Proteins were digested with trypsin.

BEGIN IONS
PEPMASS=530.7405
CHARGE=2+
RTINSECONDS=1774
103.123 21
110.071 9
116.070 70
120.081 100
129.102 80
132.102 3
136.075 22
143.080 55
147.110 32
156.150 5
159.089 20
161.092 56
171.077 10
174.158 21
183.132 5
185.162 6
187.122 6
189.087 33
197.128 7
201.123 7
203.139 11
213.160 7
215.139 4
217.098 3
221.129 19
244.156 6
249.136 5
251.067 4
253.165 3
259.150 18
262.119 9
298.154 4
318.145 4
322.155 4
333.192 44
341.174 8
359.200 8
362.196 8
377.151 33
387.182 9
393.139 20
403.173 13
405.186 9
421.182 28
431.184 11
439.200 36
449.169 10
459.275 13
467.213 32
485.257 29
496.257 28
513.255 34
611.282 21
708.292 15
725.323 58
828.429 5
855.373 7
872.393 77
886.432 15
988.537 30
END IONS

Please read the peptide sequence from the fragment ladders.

The precursor sits at m/z 530.7405 with charge 2+, so the neutral mass is 1059.466 Da.

From the C-terminus, the y series, with water plus one proton (19.018) as its origin:
y1 147.110: +128.092 = K
y2 333.192: +186.082 = W
y3 496.257: +163.065 = Y
y4 611.282: +115.025 = D
y5 725.323: +114.041 = N
y6 872.393: +147.070 = F
What remains between the final y ion and the whole peptide (MH+)? 188.08 = a gap (could be G + M, or S + T, in either order)

The steps fix (188.08 Da)FNDYWK, where a mass stands for residues that they leave open.

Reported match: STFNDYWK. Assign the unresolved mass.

188.08: ST, 188.080 by calculation
The peptide's calculated mass is 1059.466 Da.

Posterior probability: 99%
Ion assignments:
imm F 120.081
y1-H2O 129.102
y6 872.393
y5 725.323
a2 161.092
y2 333.192
b2 189.087
y1 147.110
y3 496.257
imm Y 136.075
y4 611.282
imm W 159.089
internal-NDY 393.139
y5-NH3 708.292
b2-H2O 171.077
internal-FN 262.119
y6-NH3 855.373
b3-H2O 318.145